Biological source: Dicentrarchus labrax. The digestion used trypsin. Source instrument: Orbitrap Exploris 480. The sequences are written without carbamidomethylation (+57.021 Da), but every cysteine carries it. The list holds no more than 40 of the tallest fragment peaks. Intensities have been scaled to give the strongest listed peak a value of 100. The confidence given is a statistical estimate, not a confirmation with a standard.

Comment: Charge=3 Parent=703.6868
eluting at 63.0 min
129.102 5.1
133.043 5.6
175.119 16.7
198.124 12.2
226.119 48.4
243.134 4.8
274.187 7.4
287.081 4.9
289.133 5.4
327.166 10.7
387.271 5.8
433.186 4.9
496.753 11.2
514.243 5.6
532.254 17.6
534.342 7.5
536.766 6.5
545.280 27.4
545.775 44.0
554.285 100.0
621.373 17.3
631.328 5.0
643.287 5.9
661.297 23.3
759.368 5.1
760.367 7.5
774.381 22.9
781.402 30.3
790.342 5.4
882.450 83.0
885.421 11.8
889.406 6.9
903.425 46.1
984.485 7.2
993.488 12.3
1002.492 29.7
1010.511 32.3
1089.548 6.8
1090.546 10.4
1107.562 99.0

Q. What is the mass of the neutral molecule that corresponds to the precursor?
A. First m/z − 1.00728, then × 3: 2108.039 Da.

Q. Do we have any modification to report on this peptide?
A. No.

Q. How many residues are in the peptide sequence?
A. 18 amino acid residues.

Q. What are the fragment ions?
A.
* 554.285 = y9++
* 1107.562 = y9
* 882.450 = y7
* 226.119 = int. PQ
* 903.425 = b8
* 545.775 = y9-NH3++
* 1010.511 = y8
* 781.402 = y6
* 1002.492 = b9
* 545.280 = y9-H2O++
* 661.297 = b6
* 774.381 = b7
* 532.254 = b5
* 621.373 = y5
* 175.119 = y1
* 993.488 = y8-NH3
* 198.124 = int. PQ-CO
* 885.421 = b8-H2O
* 496.753 = y8-H2O++
* 327.166 = int. PQT
* 534.342 = y4
* 274.187 = y2
* 984.485 = b9-H2O
* 1089.548 = y9-H2O
* 643.287 = b6-H2O
* 387.271 = y3
* 133.043 = immonium C(cam)
* 514.243 = b5-H2O
* 289.133 = int. CK
* 433.186 = b4
* 287.081 = b3-H2O
* 243.134 = int. EI

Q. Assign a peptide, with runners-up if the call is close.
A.
* GSCKVEIEVPQTCSFIVR (confidence 99%)

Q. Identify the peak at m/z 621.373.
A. m/z 621.373 = y5; the last 5 residues (SFIVR), charge 1+.